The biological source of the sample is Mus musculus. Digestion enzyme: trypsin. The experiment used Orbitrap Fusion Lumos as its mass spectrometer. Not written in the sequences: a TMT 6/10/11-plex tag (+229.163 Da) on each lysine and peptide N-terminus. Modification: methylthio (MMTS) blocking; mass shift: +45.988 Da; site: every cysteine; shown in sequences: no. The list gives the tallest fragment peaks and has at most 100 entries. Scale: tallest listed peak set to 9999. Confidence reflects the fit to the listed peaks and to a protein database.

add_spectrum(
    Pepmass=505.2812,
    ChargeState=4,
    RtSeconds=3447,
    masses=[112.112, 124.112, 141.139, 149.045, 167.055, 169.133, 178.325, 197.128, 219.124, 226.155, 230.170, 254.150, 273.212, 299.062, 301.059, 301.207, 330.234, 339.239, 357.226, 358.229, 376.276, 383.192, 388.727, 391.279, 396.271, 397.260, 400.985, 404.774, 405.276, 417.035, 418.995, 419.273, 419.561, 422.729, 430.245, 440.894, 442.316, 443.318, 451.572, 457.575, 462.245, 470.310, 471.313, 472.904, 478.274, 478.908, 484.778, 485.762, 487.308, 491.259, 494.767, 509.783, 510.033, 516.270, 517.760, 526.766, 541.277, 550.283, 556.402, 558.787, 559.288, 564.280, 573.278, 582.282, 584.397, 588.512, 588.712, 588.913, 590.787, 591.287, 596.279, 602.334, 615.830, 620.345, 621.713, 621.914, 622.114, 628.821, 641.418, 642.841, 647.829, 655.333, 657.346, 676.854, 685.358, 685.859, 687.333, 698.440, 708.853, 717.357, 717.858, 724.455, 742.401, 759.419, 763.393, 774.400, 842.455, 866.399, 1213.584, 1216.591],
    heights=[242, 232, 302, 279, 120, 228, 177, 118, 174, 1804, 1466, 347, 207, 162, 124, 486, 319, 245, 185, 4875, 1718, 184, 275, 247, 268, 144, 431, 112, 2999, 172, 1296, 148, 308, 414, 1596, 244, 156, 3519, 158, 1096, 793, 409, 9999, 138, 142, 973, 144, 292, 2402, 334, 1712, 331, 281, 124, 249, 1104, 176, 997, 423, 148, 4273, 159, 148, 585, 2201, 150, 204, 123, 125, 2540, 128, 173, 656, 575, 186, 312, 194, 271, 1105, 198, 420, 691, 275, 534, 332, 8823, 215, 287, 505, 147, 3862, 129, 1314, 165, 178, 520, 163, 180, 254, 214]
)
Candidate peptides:
- AGLLGT[Dehydrated]LEEM[Oxidation]RDEK - fairly confident
Calculated mass: 2017.0920 Da | Precursor mass error: +1.8 ppm | Protein match: Myosin-4 (Myh4, Q5SX39) | Residues: 771-784 | Precursor neutral mass: 2017.096 Da
Ions assigned: 169.133 [int T[Dehydrated]L-CO], 197.128 [int T[Dehydrated]L], 230.170 [tag ion], 254.150 [int LGT[Dehydrated]], 273.212 [a1], 301.207 [b1], 330.234 [a2], 358.229 [b2], 376.276 [y1], 383.192 [int GT[Dehydrated]LE], 388.727 [y4^2+], 430.245 [y5-CH4SO^2+], 443.318 [a3], 462.245 [y5^2+], 471.313 [b3], 478.908 [y10^3+], 487.308 [y2-H2O], 494.767 [y6-CH4SO^2+], 517.760 [y6-H2O^2+], 526.766 [y6^2+], 556.402 [a4], 559.288 [y7-CH4SO^2+], 582.282 [y7-H2O^2+], 584.397 [b4], 591.287 [y7^2+], 602.334 [y3-H2O], 615.830 [y8-CH4SO^2+], 620.345 [y3], 641.418 [b5], 647.829 [y8^2+], 685.859 [y10-CH4SO^2+], 708.853 [y10-H2O^2+], 717.858 [y10^2+], 724.455 [b6], 742.401 [y11-CH4SO^2+], 759.419 [y4-NH3], 774.400 [y11^2+]